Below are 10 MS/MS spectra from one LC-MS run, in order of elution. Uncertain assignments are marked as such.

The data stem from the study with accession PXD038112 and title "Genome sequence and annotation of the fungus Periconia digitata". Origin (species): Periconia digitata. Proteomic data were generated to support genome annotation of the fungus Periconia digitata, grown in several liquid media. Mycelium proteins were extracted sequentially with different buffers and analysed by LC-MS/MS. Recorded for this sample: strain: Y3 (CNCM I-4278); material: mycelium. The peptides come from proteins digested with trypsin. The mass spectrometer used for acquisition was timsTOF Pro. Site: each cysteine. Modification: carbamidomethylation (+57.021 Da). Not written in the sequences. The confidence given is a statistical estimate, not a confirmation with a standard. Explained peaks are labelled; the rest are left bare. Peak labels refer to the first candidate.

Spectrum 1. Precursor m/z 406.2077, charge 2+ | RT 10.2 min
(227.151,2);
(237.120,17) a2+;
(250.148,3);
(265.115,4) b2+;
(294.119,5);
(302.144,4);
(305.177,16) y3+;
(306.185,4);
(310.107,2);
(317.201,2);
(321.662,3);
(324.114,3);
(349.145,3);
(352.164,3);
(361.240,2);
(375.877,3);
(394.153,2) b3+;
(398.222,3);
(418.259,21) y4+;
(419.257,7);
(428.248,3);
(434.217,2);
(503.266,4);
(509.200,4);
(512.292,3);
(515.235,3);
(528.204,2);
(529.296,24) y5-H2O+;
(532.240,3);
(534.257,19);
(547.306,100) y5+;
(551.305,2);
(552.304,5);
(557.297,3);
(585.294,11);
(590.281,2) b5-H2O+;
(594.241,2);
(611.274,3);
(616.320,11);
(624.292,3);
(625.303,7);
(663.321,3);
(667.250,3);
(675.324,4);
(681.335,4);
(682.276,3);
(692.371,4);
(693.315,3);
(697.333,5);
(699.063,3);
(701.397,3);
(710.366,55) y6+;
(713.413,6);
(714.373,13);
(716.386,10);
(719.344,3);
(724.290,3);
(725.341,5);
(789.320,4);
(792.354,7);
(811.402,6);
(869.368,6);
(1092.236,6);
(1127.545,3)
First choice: TYEITGK, 60%; another sequence or form, 40%

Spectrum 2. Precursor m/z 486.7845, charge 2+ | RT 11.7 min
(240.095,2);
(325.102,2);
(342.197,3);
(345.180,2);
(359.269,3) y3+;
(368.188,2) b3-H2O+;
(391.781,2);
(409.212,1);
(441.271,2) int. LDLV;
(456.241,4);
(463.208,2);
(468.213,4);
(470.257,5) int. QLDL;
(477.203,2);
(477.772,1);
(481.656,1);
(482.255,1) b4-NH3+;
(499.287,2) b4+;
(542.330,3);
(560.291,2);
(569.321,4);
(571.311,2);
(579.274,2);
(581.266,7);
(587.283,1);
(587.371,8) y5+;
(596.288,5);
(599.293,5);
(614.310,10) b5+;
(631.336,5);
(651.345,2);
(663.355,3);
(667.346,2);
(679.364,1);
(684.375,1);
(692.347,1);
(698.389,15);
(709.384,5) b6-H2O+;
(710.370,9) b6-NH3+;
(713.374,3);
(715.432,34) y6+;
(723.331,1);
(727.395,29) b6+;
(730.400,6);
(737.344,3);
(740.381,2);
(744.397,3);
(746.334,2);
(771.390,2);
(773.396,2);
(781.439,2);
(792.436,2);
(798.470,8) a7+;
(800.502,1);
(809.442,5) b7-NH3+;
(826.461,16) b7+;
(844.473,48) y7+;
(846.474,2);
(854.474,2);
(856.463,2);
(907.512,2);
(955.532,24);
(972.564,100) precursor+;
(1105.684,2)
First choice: KEQLDLVK, 99%
Calculated mass: 971.5651 Da

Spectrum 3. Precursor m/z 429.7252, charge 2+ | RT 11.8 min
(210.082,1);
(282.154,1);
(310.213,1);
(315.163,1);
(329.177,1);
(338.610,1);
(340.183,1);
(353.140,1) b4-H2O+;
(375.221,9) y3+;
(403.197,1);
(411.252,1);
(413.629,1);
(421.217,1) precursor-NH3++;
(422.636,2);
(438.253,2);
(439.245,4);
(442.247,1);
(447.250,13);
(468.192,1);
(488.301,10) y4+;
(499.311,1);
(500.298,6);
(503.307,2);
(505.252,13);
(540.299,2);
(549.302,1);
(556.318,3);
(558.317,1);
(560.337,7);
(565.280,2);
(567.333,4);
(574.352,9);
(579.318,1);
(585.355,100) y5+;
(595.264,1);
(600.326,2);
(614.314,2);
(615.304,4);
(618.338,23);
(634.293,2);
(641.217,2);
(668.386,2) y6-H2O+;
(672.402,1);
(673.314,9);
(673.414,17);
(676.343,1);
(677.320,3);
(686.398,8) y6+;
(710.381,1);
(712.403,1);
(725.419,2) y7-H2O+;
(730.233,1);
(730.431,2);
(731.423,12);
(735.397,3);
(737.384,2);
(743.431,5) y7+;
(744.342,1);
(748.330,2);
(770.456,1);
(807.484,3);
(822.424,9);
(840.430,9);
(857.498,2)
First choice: DGTPIVEK, 85%; another sequence or form, 15%
Calculated mass: 857.4494 Da

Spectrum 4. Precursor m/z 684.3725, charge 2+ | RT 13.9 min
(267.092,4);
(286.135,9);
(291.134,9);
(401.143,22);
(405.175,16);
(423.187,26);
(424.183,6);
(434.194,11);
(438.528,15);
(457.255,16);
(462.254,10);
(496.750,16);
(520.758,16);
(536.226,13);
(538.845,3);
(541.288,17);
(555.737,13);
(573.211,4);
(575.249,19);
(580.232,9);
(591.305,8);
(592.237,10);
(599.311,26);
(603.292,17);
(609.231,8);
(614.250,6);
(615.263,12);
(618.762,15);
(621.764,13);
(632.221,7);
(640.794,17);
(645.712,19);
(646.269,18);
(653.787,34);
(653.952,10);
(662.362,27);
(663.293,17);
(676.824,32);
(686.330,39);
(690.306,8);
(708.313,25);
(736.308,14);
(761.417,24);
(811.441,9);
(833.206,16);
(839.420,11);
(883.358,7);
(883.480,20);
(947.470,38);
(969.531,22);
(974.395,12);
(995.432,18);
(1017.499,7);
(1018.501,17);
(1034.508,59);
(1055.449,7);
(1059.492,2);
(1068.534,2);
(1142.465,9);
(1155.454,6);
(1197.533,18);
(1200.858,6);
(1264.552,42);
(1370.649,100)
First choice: unknown

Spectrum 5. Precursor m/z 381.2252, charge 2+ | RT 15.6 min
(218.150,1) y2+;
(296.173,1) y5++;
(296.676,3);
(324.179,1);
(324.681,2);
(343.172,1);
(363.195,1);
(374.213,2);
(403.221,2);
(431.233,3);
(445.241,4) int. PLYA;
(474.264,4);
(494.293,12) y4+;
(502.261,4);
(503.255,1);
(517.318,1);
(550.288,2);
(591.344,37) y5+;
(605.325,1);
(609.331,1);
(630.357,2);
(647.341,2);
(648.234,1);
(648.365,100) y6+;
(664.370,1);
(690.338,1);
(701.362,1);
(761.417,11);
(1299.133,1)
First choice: LGPLYAK, 85%; another sequence or form, 15%
Calculated mass: 760.4483 Da

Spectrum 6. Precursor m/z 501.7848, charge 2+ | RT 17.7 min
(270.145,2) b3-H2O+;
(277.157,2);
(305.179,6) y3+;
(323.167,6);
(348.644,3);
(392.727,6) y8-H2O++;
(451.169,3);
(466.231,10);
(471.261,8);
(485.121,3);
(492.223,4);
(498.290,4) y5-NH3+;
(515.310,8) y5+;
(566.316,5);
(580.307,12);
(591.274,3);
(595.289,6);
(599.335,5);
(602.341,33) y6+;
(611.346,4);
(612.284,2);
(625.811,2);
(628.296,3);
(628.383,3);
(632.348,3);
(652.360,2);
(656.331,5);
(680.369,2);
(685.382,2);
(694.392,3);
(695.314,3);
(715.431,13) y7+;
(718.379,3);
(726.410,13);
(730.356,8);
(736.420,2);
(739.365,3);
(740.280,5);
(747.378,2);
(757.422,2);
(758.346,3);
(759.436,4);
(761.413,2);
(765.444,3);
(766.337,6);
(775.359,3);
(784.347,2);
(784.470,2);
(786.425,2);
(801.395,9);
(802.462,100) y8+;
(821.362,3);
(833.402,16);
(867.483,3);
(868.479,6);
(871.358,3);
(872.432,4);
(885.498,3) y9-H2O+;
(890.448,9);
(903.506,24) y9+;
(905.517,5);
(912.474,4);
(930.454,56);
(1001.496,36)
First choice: VTSLSPITGK, 90%
Calculated mass: 1001.5757 Da

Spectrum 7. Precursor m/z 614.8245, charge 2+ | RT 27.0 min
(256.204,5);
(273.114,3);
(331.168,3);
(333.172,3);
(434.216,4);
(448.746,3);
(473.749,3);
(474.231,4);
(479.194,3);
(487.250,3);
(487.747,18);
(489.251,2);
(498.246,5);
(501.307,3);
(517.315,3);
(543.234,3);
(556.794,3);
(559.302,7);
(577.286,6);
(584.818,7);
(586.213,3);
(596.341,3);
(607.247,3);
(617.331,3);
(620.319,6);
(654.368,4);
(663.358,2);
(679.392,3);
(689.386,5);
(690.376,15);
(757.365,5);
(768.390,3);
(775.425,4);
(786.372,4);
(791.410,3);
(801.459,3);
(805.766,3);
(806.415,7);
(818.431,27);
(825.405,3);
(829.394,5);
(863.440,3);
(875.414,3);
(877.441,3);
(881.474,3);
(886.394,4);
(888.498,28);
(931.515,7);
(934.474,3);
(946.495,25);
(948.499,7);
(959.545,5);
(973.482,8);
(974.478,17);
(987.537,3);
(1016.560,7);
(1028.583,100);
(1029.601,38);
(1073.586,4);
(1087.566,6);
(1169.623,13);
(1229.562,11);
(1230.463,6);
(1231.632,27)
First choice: unidentified

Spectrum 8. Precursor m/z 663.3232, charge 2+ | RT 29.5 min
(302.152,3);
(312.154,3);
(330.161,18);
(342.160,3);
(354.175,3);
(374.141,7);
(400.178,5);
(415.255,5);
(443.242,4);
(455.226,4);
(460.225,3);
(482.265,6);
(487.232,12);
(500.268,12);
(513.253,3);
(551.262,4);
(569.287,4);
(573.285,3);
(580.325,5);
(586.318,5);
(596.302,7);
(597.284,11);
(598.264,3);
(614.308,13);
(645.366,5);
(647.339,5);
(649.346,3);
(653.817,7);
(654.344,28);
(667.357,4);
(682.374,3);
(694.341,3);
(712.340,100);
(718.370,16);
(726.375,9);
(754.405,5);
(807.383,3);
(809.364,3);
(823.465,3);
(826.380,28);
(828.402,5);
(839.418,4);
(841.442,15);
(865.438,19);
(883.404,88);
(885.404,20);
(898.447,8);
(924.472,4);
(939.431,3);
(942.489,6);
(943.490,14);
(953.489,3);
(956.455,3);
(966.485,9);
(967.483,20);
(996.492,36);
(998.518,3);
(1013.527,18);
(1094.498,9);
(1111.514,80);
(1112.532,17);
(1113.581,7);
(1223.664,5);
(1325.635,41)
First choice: unknown

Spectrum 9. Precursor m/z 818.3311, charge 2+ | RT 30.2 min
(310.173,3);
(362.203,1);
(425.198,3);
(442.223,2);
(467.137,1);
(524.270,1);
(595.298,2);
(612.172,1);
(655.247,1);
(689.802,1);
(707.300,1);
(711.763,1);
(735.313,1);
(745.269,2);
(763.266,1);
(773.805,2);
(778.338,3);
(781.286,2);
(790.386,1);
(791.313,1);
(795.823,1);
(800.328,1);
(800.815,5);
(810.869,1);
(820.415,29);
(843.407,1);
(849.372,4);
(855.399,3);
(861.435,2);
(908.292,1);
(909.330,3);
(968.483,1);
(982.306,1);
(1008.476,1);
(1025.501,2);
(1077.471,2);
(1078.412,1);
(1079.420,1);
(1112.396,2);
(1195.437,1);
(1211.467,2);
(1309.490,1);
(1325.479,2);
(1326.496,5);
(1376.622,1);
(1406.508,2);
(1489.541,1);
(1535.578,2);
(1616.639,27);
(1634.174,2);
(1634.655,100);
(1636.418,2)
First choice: not identified

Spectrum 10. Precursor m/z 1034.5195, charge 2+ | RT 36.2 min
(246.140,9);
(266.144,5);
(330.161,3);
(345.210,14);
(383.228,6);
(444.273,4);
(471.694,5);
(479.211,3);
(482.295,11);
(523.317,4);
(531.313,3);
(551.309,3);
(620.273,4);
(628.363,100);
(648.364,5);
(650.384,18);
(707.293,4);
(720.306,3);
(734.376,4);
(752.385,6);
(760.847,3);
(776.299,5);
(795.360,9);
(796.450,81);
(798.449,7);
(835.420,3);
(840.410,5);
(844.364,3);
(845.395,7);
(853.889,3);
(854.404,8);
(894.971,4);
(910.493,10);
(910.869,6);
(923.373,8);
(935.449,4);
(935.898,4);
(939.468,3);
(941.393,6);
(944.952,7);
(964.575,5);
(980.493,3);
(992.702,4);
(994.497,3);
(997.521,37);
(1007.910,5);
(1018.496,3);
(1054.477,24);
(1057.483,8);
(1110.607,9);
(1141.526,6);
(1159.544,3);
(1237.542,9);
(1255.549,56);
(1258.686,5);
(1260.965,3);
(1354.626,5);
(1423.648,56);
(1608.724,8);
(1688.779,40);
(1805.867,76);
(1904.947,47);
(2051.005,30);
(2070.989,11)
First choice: no confident match